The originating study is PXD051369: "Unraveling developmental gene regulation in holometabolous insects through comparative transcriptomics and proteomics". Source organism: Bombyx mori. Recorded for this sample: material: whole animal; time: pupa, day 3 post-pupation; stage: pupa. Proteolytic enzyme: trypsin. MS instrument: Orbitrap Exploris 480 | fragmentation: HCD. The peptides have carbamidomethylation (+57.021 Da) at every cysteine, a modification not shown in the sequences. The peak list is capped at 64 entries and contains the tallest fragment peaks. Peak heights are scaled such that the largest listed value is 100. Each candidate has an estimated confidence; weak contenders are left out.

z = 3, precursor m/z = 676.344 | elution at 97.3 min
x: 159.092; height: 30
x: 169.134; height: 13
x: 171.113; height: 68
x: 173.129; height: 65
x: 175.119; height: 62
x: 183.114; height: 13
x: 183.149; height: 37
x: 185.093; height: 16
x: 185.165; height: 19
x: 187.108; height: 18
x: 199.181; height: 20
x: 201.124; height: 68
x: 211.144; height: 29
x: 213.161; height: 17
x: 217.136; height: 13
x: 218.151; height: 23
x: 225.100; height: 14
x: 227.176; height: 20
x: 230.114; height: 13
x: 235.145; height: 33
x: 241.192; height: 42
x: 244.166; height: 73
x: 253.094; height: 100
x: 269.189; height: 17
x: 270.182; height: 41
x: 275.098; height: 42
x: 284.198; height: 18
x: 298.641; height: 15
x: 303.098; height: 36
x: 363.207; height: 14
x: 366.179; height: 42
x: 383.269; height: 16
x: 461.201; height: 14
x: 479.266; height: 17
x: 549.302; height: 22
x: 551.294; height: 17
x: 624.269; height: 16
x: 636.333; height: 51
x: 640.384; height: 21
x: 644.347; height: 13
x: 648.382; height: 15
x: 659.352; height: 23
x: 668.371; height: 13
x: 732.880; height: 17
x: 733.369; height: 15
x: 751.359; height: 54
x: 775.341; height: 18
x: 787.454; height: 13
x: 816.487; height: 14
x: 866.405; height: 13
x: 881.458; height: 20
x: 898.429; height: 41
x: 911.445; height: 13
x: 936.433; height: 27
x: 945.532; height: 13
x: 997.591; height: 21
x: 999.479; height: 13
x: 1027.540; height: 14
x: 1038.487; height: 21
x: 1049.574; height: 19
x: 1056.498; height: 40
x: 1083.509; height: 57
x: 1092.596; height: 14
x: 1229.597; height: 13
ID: VAVLLMDTQGTFDSSSTVR
Certainty: 99%
Intensity explained: 26%
Bond coverage: 10 of 18
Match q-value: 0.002
Protein match: GB1/RHD3-type G domain-containing protein (101737960, A0A8R2ANI8)
Protein positions: 117-135
Protein's organism: Bombyx mori
Assigned peaks:
* 171.113 = b2+
* 175.119 = y1+
* 270.182 = b3+
* 284.198 = int. AVL
* 383.269 = b4+
* 549.302 = y5+
* 636.333 = y6+
* 751.359 = y7+
* 898.429 = y8+
* 999.479 = y9+
* 1038.487 = y10-H2O+
* 1056.498 = y10+